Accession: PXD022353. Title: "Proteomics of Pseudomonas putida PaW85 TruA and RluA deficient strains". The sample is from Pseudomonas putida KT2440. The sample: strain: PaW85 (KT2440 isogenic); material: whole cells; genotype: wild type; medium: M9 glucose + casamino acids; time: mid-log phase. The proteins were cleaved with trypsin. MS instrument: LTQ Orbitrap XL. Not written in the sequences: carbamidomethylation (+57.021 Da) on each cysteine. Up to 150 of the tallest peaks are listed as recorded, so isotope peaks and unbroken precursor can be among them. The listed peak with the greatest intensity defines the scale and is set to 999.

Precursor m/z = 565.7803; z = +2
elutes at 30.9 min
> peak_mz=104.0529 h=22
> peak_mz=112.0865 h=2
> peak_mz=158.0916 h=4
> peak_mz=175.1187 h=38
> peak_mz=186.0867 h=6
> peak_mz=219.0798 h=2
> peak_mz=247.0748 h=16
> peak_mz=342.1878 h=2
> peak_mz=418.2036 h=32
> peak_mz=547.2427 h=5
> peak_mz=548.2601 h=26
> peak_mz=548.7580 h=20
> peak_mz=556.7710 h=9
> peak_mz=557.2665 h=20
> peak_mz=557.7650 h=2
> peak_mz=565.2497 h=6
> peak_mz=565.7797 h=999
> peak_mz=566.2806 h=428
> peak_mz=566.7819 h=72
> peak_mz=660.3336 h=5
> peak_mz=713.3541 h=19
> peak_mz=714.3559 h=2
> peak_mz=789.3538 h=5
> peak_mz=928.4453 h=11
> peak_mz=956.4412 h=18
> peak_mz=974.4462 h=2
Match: GQRELEGGER
Posterior probability: 99%
Error: -1.4 ppm | Protein match: 3-isopropylmalate dehydrogenase (leuB, Q88LE5) | Residues the ladder does not order: G1-Q2, G7-E9
Fragment matches:
ion	m/z
imm R-17	112.09
a2	158.09
y1	175.12
b2	186.09
b3	342.19
y4	418.20
y5	547.24
prec-18^2	556.77
prec-17^2	557.27
prec-17^2 M+1	557.77
prec^2	565.78
prec^2 M+1	566.28
prec^2 M+2	566.78
y6	660.33
b6	713.35
b6 M+1	714.36
y8-17	928.45
b9	956.44